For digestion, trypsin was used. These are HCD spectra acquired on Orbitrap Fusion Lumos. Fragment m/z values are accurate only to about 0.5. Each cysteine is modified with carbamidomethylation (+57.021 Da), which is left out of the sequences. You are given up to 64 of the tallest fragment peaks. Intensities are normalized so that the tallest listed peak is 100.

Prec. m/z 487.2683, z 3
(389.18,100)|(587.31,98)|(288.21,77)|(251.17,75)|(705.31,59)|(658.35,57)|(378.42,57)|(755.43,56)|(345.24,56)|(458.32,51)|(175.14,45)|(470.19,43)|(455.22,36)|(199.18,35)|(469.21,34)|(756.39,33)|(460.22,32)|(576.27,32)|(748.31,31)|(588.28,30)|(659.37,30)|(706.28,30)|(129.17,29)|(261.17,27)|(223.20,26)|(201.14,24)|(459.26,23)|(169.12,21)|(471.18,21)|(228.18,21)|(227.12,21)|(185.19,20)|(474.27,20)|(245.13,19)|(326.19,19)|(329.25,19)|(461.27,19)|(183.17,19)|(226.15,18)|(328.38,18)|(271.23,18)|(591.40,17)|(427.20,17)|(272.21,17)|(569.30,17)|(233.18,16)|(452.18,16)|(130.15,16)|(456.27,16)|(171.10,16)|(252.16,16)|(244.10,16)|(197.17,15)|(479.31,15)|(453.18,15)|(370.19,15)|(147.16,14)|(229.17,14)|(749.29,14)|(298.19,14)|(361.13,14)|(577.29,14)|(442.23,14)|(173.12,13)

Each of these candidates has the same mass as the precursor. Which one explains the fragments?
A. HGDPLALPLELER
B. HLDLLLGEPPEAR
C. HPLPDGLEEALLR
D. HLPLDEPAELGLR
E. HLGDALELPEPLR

HLPLDEPAELGLR, listed as D.

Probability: 99%
Fragment assignments: 173.12 is y3 2+, 175.14 is y1, 223.20 is a2, 233.18 is b2-H2O, 251.17 is b2, 288.21 is y2, 345.24 is y3, 378.42 is y7 2+, 458.32 is y4, 569.30 is y5-H2O, 576.27 is b5, 577.29 is b5 iso1, 587.31 is y5, 588.28 is y5 iso1, 658.35 is y6, 659.37 is y6 iso1, 705.31 is b6, 706.28 is b6 iso1, 755.43 is y7, 756.39 is y7 iso1